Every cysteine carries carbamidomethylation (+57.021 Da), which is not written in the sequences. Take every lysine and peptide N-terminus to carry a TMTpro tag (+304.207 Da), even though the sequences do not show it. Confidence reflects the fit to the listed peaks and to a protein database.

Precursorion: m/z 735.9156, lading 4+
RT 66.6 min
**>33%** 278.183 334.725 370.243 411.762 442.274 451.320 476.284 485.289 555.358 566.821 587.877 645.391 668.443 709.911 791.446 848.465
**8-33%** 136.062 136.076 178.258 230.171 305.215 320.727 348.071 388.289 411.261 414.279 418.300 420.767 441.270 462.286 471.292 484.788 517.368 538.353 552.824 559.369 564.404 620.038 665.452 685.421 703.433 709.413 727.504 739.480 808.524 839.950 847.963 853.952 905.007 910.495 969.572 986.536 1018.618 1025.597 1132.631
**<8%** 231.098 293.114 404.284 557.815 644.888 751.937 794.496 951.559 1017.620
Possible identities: {"HIIATEYLNYEDGKFSK": "confident"}
Modified residues: only the fixed ones | Molecular formula: C117[13C]21H213N25[15N]6O38 | Theoretical neutral mass: 2939.6214 Da | Intensity explained: 76% | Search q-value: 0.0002 | Species: Mus musculus | Neutral mass: 2939.633 Da
Peak identities:
* 136.076 = imm Y
* 231.098 = int TE
* 278.183 = b2++
* 293.114 = int EY
* 305.215 = whole tag
* 334.725 = b3++
* 370.243 = b4++
* 411.762 = b5-H2O++
* 414.279 = a1
* 420.767 = b5++
* 442.274 = b1
* 451.320 = y1
* 476.284 = b6-H2O++
* 485.289 = b6++
* 538.353 = y2
* 555.358 = b2
* 557.815 = b7-H2O++
* 559.369 = y4++
* 566.821 = b7++
* 587.877 = y5++
* 645.391 = y6++
* 668.443 = b3
* 685.421 = y3
* 709.911 = y7++
* 739.480 = b4
* 791.446 = y8++
* 839.950 = y9-NH3++
* 848.465 = y9++
* 905.007 = y10++
* 951.559 = b6-H2O
* 969.572 = b6
* 986.536 = y11++
* 1132.631 = b7

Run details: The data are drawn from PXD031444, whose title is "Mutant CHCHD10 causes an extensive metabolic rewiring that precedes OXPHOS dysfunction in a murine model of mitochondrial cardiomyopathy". The sample was prepared from Mus musculus. Experimental condition: material: heart. The peptides come from proteins digested with trypsin. Precursors were fragmented using HCD; instrument: Orbitrap Fusion Lumos.